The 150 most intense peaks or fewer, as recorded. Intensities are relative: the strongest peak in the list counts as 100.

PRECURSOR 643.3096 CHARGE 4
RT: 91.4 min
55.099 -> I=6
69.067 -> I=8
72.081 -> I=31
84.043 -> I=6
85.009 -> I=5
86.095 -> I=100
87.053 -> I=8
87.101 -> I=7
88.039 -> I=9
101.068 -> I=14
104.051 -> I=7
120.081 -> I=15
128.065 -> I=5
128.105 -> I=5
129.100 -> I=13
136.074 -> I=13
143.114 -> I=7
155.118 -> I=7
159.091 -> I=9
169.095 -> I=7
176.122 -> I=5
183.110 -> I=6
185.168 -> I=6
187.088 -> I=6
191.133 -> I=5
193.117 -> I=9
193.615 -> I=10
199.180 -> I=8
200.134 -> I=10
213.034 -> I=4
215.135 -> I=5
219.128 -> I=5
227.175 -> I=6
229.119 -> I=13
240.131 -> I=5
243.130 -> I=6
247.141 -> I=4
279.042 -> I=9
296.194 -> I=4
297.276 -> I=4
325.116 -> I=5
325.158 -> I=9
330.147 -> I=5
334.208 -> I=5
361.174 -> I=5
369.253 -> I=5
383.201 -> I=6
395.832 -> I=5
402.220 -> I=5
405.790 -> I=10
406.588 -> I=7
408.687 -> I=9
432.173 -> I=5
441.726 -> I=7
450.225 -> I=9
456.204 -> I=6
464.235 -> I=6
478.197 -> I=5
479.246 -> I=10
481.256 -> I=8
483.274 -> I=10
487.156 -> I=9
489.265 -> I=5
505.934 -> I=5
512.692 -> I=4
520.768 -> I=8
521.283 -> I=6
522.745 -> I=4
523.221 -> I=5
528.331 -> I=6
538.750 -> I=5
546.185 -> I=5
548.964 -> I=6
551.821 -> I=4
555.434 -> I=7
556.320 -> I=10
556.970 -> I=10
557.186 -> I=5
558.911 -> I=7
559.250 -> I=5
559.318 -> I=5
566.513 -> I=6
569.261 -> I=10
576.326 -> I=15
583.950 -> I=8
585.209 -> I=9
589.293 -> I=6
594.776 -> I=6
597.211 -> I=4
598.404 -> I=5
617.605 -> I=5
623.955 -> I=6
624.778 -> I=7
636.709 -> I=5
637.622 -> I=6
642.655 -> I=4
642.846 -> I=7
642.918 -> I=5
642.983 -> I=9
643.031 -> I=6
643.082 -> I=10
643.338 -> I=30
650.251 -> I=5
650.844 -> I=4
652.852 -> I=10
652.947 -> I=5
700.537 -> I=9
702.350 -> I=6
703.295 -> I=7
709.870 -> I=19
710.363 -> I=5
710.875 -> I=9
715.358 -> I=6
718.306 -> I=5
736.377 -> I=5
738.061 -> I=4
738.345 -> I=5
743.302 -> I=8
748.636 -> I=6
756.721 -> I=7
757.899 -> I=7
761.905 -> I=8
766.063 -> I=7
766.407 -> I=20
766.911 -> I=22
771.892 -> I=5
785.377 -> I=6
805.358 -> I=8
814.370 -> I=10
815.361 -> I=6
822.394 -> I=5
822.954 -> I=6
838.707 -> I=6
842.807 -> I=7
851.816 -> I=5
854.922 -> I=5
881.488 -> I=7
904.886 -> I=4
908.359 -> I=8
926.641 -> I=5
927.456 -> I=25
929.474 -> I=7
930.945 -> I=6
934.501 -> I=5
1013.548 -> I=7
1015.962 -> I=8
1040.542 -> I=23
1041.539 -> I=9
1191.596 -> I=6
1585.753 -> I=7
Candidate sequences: unknown
Precursor neutral mass: 2569.209 Da

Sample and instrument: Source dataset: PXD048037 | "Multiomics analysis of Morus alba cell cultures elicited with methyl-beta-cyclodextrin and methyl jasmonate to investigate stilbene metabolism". Material from Morus alba was analysed. Experimental condition: material: suspension culture cells; extract: total protein, phenol extraction, tryptic digest. The proteins were cleaved with trypsin. Mass spectrometer 6550 iFunnel Q-TOF LC/MS, fragmentation CID.